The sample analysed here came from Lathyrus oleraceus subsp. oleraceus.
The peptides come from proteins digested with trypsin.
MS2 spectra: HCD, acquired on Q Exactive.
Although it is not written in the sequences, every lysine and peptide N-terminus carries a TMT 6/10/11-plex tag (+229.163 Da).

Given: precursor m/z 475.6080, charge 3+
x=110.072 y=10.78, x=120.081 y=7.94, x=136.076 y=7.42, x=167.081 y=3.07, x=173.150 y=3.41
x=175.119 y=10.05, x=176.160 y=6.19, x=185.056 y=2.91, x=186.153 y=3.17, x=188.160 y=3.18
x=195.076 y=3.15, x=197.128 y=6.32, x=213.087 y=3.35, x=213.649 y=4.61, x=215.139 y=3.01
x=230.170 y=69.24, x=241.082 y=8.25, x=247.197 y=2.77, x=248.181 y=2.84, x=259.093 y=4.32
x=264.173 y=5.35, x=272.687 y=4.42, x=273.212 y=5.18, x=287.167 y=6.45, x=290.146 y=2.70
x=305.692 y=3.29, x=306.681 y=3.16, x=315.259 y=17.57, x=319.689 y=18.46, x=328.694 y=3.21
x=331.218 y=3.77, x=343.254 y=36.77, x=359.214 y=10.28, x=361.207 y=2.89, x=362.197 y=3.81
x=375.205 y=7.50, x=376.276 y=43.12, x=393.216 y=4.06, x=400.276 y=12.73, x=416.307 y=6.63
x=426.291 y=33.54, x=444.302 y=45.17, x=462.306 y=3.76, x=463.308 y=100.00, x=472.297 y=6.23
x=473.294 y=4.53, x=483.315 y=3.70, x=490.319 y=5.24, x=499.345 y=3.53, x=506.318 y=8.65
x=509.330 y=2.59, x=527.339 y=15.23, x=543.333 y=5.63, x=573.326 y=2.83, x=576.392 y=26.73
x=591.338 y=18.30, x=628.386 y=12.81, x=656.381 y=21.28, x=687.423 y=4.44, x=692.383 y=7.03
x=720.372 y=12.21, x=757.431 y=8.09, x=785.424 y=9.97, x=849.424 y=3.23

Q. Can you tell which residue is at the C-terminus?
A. Lysine (K)

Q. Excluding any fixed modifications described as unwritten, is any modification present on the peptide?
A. Yes, it is modified: oxidation on M3.

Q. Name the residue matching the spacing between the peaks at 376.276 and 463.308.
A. The match is serine (S): gap 87.032, residue mass 87.032.

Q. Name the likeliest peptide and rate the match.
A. LTM[Oxidation]EEISK
Certainty: 0.99

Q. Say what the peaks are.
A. tag ion 230.170 | EE-H2O internal 241.082 | EE internal 259.093 | a1+ 315.259 | b1+ 343.254 | y1+ 376.276 | a2+ 416.307 | b2-H2O+ 426.291 | b2+ 444.302 | y2+ 463.308 | b3-CH4SO+ 527.339 | b3-H2O+ 573.326 | y3+ 576.392 | b3+ 591.338 | b4-CH4SO+ 656.381 | y4-H2O+ 687.423 | b5-CH4SO+ 785.424 | b5+ 849.424

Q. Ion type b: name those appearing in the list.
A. b1, b2, b3 and b5.

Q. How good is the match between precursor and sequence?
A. Taking 475.6072 as the calculated m/z, the error equals +1.7 ppm.

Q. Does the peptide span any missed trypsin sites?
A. No missed sites.

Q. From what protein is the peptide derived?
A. Seed biotin-containing protein SBP65 (SBP65, Q41060, Pisum sativum), residues 163 to 170; number of other genes with the same peptide: 1.